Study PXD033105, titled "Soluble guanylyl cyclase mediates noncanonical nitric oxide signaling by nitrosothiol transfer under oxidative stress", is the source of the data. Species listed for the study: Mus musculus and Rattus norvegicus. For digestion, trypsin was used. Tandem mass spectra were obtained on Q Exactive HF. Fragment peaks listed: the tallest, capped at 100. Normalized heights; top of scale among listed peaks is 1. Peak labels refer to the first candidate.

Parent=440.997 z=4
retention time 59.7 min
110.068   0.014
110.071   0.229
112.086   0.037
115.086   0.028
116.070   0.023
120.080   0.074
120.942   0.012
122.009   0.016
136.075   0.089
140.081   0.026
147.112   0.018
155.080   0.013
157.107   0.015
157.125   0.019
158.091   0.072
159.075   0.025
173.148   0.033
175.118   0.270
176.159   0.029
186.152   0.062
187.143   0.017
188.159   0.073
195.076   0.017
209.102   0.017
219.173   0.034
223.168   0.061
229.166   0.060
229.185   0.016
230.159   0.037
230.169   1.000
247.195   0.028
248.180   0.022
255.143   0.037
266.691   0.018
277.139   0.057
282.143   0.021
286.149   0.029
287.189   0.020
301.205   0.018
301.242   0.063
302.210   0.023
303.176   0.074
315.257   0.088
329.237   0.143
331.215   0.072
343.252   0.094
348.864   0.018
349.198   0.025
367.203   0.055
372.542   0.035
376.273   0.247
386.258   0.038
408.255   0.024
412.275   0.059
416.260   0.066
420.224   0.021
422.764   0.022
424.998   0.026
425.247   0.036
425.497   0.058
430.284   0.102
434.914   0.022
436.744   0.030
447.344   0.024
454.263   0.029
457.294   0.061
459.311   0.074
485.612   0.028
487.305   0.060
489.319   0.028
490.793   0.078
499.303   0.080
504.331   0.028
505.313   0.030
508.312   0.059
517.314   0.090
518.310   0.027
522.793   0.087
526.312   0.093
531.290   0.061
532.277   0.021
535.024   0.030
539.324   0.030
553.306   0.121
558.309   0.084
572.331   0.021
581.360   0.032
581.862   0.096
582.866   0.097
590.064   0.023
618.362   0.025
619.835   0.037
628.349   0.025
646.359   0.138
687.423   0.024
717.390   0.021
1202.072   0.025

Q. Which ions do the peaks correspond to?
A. intact tag (230.169); y1 (376.273); immonium H (110.071); b4 (646.359); b2 (430.284); b1 (343.252); y7-CH4SO++ (526.312); b3 (517.314); a1 (315.257); y6++ (522.793); y7++ (558.309); b3-H2O (499.303); y6-CH4SO++ (490.793); y2-CH4SO (459.311); y5+++ (303.176); b2-H2O (412.275); precursor-CH4SO++++ 2nd isotope (425.497); y4-H2O++ (367.203); b9++ (619.835); immonium R-NH3 (112.086); precursor-CH4SO++++ isotope (425.247); y7+++ (372.542); precursor-NH3++++ (436.744); y5++ (454.263); a3 (489.319); precursor-CH4SO++++ (424.998); a4 (618.362); b4-H2O (628.349); y4-CH4SO (687.423); b5 (717.390); y6+++ (348.864)

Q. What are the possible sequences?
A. [TMT6plex]-ISSEAHREVM[Oxidation]K[TMT6plex] (99%)

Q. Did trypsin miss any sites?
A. The chain stayed uncut after R7, which makes 1.

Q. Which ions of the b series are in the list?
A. b1, b2, b3, b4, b5 and b9.

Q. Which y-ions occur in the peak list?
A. y1, y5, y6 and y7.